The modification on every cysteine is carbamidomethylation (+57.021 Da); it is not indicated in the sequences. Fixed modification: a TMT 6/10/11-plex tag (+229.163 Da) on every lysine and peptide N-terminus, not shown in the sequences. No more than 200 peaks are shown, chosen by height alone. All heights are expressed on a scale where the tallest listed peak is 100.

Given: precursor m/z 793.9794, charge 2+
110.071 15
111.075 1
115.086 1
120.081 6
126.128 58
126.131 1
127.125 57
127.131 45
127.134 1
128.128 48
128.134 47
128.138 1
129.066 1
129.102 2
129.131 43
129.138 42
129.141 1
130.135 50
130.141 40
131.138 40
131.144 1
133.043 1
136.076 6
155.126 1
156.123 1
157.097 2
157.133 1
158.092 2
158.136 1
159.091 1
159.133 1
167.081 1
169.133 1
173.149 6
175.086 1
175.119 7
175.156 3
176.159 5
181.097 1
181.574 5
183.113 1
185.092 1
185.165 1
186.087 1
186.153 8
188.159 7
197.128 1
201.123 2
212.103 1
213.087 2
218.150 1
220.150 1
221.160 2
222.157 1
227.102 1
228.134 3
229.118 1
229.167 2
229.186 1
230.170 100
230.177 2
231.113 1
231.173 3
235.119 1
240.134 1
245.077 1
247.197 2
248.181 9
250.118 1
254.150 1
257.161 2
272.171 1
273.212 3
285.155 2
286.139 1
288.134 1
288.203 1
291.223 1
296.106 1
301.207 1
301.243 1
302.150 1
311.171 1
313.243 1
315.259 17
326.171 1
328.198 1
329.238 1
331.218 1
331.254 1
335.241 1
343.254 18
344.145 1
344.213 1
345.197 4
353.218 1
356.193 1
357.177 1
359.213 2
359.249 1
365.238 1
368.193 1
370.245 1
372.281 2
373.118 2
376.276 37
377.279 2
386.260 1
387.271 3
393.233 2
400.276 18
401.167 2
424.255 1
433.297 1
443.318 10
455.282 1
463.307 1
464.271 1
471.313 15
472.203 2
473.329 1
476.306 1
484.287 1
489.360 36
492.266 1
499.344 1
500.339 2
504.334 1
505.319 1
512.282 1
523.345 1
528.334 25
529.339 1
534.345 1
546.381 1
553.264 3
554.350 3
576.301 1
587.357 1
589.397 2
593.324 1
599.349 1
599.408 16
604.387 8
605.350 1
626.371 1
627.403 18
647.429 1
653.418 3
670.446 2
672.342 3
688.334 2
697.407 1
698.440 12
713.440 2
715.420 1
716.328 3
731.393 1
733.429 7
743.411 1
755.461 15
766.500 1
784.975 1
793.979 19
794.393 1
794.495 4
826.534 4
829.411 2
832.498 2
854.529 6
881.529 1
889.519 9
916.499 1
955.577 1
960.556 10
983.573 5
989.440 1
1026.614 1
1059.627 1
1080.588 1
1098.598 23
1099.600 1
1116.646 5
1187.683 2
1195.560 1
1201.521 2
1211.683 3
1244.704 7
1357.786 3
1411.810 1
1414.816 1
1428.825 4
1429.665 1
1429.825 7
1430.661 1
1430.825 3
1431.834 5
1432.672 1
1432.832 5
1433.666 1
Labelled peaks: {"376.28": "y1 +K", "489.36": "y2 +I", "604.39": "y3 +D", "733.43": "y4 +E", "832.50": "y5 +V", "889.52": "y6 +G", "960.56": "y7 +A", "1059.63": "y8 +V", "1116.65": "y9 +G", "1187.68": "y10 +A", "1244.70": "y11 +G", "343.25": "b1 +L", "400.28": "b2 +G", "471.31": "b3 +A", "528.33": "b4 +G", "627.40": "b5 +V", "698.44": "b6 +A", "755.46": "b7 +G", "854.53": "b8 +V", "983.57": "b9 +E", "1098.60": "b10 +D", "1211.68": "b11 +I", "359.25": "y1-NH3", "587.36": "y3-NH3", "715.42": "y4-H2O", "1080.59": "b10-H2O", "315.26": "a1", "372.28": "a2", "443.32": "a3", "500.34": "a4", "599.41": "a5", "670.45": "a6", "826.53": "a8", "955.58": "a9", "784.98": "prec-H2O^2", "793.98": "prec^2", "129.07": "internal GA", "129.10": "internal GV-CO", "157.10": "internal GV", "186.09": "internal GAG", "201.12": "internal VE-CO", "228.13": "internal AGV", "229.12": "internal VE", "245.08": "internal ED", "285.16": "internal GAGV", "286.14": "internal GVE", "344.15": "internal VED", "357.18": "internal AGVE", "401.17": "internal GVED", "230.17": "intact tag", "126.13": "tag reporter", "126.13": "tag reporter", "127.13": "tag reporter", "127.13": "tag reporter", "127.13": "tag reporter", "128.13": "tag reporter", "128.13": "tag reporter", "128.14": "tag reporter", "129.13": "tag reporter", "129.14": "tag reporter", "129.14": "tag reporter", "130.14": "tag reporter", "130.14": "tag reporter", "131.14": "tag reporter", "131.14": "tag reporter", "231.17": "intact tag isotope", "377.28": "y1 isotope", "529.34": "b4 isotope", "1099.60": "b10 isotope"}
First choice: LGAGVAGVEDIK
Confidence: 99%
Modified residues: only the fixed ones | Formula: C65[13C]8H125N15[15N]2O21 | Monoisotopic mass: 1585.9445 Da | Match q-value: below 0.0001 | Protein match: Ribosomal protein S6 kinase delta-1 (Rps6kc1, Q8BLK9) | Species: Mus musculus | Precursor neutral mass: 1585.944 Da
Probably co-isolated: YCYICPDIVR [z=2] - y1 175.12, y3 387.27, b2 553.26, y5 599.35, b3 716.33, b4 829.41, b5 989.44, y9 1195.56, b7 1201.52

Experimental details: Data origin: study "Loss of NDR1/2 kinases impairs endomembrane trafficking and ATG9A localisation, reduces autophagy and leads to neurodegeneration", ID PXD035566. The sample was prepared from Mus musculus. Experimental condition: strain: C57BL/6J background; material: hippocampus; time: postnatal day 20; extract: total proteome (phospho-enrichment flow-through), high-pH reversed-phase fraction; tmt mix: 5 control and 5 Ndr1/2 double knockout hippocampi; fraction: high-pH fraction 4. The peptides result from digestion with trypsin. Which instrument and fragmentation? Orbitrap Eclipse and HCD.